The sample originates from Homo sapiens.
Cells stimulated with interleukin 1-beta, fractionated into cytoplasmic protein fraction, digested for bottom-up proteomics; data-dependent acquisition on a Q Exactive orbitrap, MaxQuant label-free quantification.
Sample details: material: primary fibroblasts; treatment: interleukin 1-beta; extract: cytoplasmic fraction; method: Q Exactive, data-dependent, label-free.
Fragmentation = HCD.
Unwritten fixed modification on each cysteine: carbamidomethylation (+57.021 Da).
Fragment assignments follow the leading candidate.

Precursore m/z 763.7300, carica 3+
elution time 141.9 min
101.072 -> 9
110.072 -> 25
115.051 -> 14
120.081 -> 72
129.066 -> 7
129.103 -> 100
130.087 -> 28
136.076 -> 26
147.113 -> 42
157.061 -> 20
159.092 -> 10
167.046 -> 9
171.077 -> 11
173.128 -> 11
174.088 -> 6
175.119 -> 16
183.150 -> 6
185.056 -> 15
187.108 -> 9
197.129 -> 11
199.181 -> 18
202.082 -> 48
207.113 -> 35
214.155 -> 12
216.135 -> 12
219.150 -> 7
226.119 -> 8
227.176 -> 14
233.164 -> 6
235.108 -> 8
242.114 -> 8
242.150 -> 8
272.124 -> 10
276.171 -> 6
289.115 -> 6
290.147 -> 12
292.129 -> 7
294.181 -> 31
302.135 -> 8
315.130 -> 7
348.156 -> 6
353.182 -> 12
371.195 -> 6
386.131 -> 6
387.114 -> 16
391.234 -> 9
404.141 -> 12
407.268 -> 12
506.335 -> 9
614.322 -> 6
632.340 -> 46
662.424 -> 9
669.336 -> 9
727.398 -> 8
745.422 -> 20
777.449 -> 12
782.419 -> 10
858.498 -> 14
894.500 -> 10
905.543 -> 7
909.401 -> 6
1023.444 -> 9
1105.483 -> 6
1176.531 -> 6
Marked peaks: 147.11 -> y1, 294.18 -> y2, 407.27 -> y3, 506.34 -> y4, 662.42 -> y6, 777.45 -> y7, 905.54 -> y8, 202.08 -> b2, 289.12 -> b3, 404.14 -> b4, 129.10 -> y1-H2O, 130.09 -> y1-NH3, 276.17 -> y2-H2O, 185.06 -> b2-NH3, 386.13 -> b4-H2O, 387.11 -> b4-NH3, 174.09 -> a2, 272.12 -> internal DGV, 302.14 -> internal SDV, 371.20 -> internal DGVV, 101.07 -> imm. Q, 120.08 -> imm. F, 136.08 -> imm. Y
Top hit: SNSDVFSKYQLDKDGVVLFK (firm)
Chemical formula: C104H161N25O33
Calculated monoisotopic mass: 2288.1689 Da
Error: -0.3 ppm
Matched intensity: 50%
Bonds covered: 10 of 19
Protein: Protein disulfide-isomerase (P4HB, P07237)
Location: 188-207